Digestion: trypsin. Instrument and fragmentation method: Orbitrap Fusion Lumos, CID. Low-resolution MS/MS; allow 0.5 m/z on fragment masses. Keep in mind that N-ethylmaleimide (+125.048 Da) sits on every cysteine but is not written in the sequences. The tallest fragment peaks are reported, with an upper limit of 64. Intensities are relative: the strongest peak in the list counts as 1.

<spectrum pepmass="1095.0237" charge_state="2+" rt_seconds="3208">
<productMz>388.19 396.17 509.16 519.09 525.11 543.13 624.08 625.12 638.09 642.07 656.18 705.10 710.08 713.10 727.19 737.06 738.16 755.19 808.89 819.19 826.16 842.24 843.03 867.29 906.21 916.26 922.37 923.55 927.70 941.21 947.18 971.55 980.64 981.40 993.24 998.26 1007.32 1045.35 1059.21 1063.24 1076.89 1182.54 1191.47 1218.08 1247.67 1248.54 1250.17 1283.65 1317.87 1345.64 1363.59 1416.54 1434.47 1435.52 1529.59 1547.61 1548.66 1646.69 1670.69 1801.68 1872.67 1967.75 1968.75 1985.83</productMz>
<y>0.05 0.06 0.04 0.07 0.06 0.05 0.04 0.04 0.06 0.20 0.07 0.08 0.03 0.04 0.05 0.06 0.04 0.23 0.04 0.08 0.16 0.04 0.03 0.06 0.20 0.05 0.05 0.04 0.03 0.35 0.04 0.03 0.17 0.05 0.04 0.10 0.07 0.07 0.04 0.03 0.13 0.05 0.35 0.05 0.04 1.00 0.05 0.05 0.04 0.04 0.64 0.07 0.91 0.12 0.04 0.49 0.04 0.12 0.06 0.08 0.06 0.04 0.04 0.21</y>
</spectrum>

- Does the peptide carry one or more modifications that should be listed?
  Modifications to report: none.

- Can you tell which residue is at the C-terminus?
  Lysine, written K.

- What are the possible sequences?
  VEEGQVIADGPSTSNGEMALGK, very high

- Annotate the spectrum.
  y4 388.19, y5 519.09, b5-H2O 525.11, b5 543.13, b6-H2O 624.08, b6 642.07, y7 705.10, a7 727.19, b7-H2O 737.06, b7 755.19, y8 819.19, b8 826.16, y9 906.21, y19 2+ 916.26, b9 941.21, y20 2+ 980.64, b10 998.26, y10 1007.32, y21 2+ 1045.35, b12 1182.54, y12 1191.47, y13 1248.54, b13 1283.65, y14 1363.59, y15-H2O 1416.54, y15 1434.47, y15 M+1 1435.52, y16-H2O 1529.59, y16 1547.61, y16 M+1 1548.66, y17 1646.69, b17 1670.69, b18 1801.68, b19 1872.67, b20-H2O 1967.75, b20 1985.83

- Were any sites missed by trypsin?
  Count: 0.

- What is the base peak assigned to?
  Assignment for m/z 1248.54: y13, i.e. the last 13 residues (GPSTSNGEMALGK), charge 1+.

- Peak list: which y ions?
  y4, y5, y7, y8, y9, y10, y12, y13, y14, y15, y16, y17, y19, y20 and y21.

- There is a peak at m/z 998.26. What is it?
  Peak m/z 998.26 -> b10: the first 10 residues (VEEGQVIADG), charge 1+.